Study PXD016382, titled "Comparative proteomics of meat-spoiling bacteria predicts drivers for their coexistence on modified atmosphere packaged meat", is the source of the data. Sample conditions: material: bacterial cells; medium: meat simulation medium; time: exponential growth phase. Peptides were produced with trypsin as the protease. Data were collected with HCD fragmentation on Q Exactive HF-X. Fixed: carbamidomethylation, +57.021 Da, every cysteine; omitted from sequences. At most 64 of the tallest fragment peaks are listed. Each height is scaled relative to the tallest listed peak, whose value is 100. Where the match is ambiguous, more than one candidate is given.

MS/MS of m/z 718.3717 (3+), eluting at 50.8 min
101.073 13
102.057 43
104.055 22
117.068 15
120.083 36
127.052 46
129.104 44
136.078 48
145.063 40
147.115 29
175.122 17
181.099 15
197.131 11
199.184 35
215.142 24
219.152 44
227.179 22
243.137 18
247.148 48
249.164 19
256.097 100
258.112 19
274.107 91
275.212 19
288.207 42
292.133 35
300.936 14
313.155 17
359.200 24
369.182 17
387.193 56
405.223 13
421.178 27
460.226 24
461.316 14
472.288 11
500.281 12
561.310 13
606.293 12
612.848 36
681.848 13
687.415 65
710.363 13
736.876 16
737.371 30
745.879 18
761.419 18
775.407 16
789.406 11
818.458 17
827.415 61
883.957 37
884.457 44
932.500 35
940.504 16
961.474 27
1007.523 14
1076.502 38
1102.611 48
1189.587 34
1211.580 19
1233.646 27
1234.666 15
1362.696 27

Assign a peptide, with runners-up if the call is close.
GSEIIYQEMGLNMPESVKK
Estimated probability: 99%

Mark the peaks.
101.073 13 imm. Q
102.057 43 imm. E
104.055 22 imm. M
117.068 15 a2
120.083 36 ?
127.052 46 b2-H2O
129.104 44 y1-H2O
136.078 48 imm. Y
145.063 40 b2
147.115 29 y1
175.122 17 ?
181.099 15 ?
197.131 11 ?
199.184 35 internal II-CO
215.142 24 internal EI-CO
219.152 44 ?
227.179 22 internal II
243.137 18 internal EI
247.148 48 ?
249.164 19 ?
256.097 100 b3-H2O
258.112 19 internal QE
274.107 91 b3
275.212 19 y2
288.207 42 ?
292.133 35 internal YQ
300.936 14 ?
313.155 17 ?
359.200 24 a4
369.182 17 b4-H2O
387.193 56 b4
405.223 13 ?
421.178 27 internal YQE
460.226 24 ?
461.316 14 y4
472.288 11 ?
500.281 12 b5
561.310 13 ?
606.293 12 ?
612.848 36 ?
681.848 13 y12 2+
687.415 65 y6
710.363 13 ?
736.876 16 y13-H2O 2+
737.371 30 y13-NH3 2+
745.879 18 y13 2+
761.419 18 ?
775.407 16 ?
789.406 11 ?
818.458 17 y7
827.415 61 y14 2+
883.957 37 y15 2+
884.457 44 y15 2+ iso1
932.500 35 y8
940.504 16 y16 2+
961.474 27 ?
1007.523 14 ?
1076.502 38 ?
1102.611 48 y10
1189.587 34 ?
1211.580 19 ?
1233.646 27 y11
1234.666 15 ?
1362.696 27 y12

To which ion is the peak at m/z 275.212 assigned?
What appears at m/z 275.212 is y2, namely the last 2 residues (KK), charge 1+.

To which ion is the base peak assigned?
mz=256.097; ion=b3-H2O; description=the first 3 residues (GSE), charge 1+ after loss of water

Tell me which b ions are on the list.
b2, b3, b4 and b5.